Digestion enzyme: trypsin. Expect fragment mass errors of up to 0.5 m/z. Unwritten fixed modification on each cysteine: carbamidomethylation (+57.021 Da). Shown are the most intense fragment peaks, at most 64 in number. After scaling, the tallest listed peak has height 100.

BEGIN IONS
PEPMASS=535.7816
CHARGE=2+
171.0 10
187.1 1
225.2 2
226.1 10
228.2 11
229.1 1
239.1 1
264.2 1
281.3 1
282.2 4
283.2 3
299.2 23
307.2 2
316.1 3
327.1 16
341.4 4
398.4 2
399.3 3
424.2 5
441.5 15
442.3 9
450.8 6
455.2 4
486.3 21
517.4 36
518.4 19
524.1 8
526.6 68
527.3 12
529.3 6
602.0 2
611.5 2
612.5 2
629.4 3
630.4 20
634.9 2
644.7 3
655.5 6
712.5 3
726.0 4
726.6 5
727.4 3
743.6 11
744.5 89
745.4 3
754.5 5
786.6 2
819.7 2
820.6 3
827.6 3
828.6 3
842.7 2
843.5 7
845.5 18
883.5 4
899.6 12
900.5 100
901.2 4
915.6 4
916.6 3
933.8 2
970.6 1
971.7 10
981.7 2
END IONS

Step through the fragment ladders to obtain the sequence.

The neutral mass calculated from the precursor m/z 535.7816 and charge 2+ is 1069.549 Da.

y series (read from the C-terminus; start 19.018, water plus a proton):
y? 226.1: +207.1 = a stretch of undetermined residues
y? 341.4: +115.3 = D
y? 442.3: +100.9 = T
y? 529.3: +87.0 = S
y? 630.4: +101.1 = T
y? 744.5: +114.1 = N
y? 843.5: +99.0 = V
y? 900.5: +57.0 = G
y? 971.7: +71.2 = A
What is left from the last y ion to MH+: 98.9 = V

For the b series, read from the N-terminus and start from a proton (1.007):
b2 171.0: +170.0 = perhaps A + V, or G + L/I (order unknown)
b3 228.2: +57.2 = G
b4 327.1: +98.9 = V
b? 629.4: +302.3 = a stretch of undetermined residues
b? 845.5: +216.1 = perhaps D + T, or E + S (order unknown)
From: last b ion; to: whole peptide (MH+ - H2O); difference: 207.0 = a stretch of undetermined residues

The steps fix VAGVNTSTD[gap 207.1], where a mass stands for residues that they leave open.

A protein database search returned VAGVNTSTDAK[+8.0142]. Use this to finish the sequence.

207.1 Da is AK[+8.0142], whose residues add up to 207.146.
Whole peptide: calculated 1069.550 Da, measured 1069.549.

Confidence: very strong, 99%
Explained peaks:
mz,ion
226.1,y2
341.4,y3
442.3,y4
529.3,y5
630.4,y6
744.5,y7
843.5,y8
900.5,y9
450.8,y9++
971.7,y10
486.3,y10++
171.0,b2
228.2,b3
327.1,b4
629.4,b7
845.5,b9
883.5,y9-NH3
611.5,b7-H2O
712.5,b8-H2O
299.2,a4
526.6,precursor-H2O++
745.4,y7 13C